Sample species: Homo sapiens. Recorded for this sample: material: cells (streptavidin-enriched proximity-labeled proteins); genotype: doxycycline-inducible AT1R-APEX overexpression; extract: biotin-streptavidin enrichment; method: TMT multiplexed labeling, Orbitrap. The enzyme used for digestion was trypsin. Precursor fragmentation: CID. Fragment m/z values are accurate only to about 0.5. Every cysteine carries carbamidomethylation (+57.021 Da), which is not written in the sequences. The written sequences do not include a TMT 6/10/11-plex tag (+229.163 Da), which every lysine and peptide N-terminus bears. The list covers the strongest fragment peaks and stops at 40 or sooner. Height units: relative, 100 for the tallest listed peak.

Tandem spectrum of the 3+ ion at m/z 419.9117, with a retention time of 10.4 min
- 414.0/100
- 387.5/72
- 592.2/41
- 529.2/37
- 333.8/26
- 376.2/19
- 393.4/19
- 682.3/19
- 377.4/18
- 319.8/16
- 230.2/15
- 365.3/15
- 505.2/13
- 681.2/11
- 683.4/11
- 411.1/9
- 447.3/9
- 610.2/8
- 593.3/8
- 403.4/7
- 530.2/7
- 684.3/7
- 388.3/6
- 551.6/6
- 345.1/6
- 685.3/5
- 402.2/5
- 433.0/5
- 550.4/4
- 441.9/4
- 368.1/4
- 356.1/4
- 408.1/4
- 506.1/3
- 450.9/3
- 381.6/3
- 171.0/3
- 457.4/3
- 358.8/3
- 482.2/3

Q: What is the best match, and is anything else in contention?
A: DALHSEK
Confidence: high

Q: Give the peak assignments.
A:
b4²⁺: 333.8
b1: 345.1
y4²⁺: 365.3
y1: 376.2
precursor-H2O³⁺: 414.0
y6²⁺: 457.4
y2: 505.2
y2+i: 506.1
b3: 529.2
b3+i: 530.2
y3: 592.2
y3+i: 593.3

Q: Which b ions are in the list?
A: b1, b3 and b4.

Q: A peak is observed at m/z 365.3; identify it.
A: The signal at m/z 365.3 corresponds to y4²⁺, namely the last 4 residues (HSEK), charge 2+.

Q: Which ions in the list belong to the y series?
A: y1, y2, y3, y4 and y6.

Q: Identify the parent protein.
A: Protein diaphanous homolog 1 (DIAPH1, O60610), residues 521 to 527.